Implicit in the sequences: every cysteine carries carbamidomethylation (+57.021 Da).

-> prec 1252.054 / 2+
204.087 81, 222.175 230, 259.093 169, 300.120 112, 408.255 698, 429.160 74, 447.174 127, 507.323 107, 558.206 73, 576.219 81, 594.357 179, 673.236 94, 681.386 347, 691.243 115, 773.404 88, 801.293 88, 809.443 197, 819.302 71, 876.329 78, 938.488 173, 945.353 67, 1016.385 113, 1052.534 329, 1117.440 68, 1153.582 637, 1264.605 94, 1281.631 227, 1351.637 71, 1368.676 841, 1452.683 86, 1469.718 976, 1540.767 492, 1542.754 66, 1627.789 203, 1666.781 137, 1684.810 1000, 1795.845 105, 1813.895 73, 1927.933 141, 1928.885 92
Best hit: STEEEDQGSATSQTNEQSSVWAK[+4.0251] (prob. 0.99)
Modified residues: a SILAC label on K23; Elemental formula: C100H151[2H]4N29O46; Calculated monoisotopic mass: 2502.0932 Da; Bonds covered: 18 of 22; From protein: Trinucleotide repeat-containing gene 6A protein (TNRC6A, Q8NDV7); Taxon: Homo sapiens; Observed mass: 2502.093 Da; Residues whose order the peaks leave open: S1-E4, A22-K23
Ions assigned: y2 = 222.175; internal-EE = 259.093; b3-18 = 300.120; y3 = 408.255; b4-18 = 429.160; b4 = 447.174; y4 = 507.323; b5-18 = 558.206; b5 = 576.219; y5 = 594.357; b6-18 = 673.236; y6 = 681.386; b6 = 691.243; b7-18 = 801.293; y7 = 809.443; b7 = 819.302; b8 = 876.329; y8 = 938.488; b9-18 = 945.353; b10-18 = 1016.385; y9 = 1052.534; b11-18 = 1117.440; y10 = 1153.582; y11-17 = 1264.605; y11 = 1281.631; y12-17 = 1351.637; y12 = 1368.676; y13-17 = 1452.683; y13 = 1469.718; y14 = 1540.767; y15 = 1627.789; y16-18 = 1666.781; y16 = 1684.810; y17-17 = 1795.845

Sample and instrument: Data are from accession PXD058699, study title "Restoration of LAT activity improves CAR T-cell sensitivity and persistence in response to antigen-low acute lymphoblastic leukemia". The sample originates from Homo sapiens. Digest: trypsin. Acquired on Q Exactive HF-X. The software merged each recognised isotope cluster into one peak at charge 1.